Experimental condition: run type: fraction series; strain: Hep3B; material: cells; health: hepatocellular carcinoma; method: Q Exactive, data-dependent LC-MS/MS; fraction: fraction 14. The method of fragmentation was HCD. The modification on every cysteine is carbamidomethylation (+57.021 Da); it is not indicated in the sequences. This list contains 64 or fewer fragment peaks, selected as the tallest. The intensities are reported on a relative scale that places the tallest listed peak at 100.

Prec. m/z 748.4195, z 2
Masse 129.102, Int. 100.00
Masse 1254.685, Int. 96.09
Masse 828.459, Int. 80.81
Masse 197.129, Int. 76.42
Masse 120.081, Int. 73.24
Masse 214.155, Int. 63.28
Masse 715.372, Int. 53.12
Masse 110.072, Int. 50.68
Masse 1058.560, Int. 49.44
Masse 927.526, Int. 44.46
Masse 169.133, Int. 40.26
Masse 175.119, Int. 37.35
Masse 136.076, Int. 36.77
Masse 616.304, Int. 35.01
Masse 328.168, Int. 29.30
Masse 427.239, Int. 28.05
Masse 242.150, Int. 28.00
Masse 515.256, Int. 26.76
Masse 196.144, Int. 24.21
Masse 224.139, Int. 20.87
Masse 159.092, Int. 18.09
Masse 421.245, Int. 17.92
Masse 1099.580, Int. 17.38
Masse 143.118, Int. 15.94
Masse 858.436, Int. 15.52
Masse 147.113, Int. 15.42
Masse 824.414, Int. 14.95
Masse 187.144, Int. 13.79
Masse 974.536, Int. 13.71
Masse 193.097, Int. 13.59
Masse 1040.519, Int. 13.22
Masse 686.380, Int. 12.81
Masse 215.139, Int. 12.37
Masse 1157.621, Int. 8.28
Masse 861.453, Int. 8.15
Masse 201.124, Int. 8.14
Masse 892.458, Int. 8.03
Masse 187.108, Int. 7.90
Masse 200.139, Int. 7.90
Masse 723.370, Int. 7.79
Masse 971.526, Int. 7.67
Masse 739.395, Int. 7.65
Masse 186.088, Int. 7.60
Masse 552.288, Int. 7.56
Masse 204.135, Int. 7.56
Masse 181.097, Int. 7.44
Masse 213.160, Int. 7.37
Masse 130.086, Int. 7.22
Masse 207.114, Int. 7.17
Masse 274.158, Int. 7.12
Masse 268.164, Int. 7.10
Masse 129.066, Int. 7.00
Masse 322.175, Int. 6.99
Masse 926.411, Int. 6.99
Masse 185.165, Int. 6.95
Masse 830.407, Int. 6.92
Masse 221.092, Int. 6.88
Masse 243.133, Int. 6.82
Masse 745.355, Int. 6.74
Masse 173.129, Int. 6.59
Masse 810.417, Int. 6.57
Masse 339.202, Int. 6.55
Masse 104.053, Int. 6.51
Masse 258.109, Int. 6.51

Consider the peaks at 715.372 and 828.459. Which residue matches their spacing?
The step is 113.087; leucine or isoleucine (L/I) has residue mass 113.084 and matches it.

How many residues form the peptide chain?
13 amino acid residues.

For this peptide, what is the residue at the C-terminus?
Arginine (R)

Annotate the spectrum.
175.119 is y1, 515.256 is y4, 616.304 is y5, 715.372 is y6, 828.459 is y7, 927.526 is y8, 1058.560 is y9, 1254.685 is y11, 242.150 is b2, 339.202 is b3, 224.139 is b2-H2O, 322.175 is b3-NH3, 421.245 is b4-NH3, 552.288 is b5-NH3, 214.155 is a2, 169.133 is PV-CO internal, 173.129 is VT-CO internal, 185.165 is VI-CO internal, 197.129 is PV internal, 201.124 is VT internal, 213.160 is VI internal, 328.168 is PVM internal, 427.239 is PVMV internal, 104.053 is imm(M)

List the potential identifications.
QLPVMVIVTPQDR - 99%

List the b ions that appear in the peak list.
b2 and b3.

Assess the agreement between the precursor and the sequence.
Since the calculated m/z is 748.4187, the error works out to +1.1 ppm.

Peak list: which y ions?
y1, y4, y5, y6, y7, y8, y9 and y11.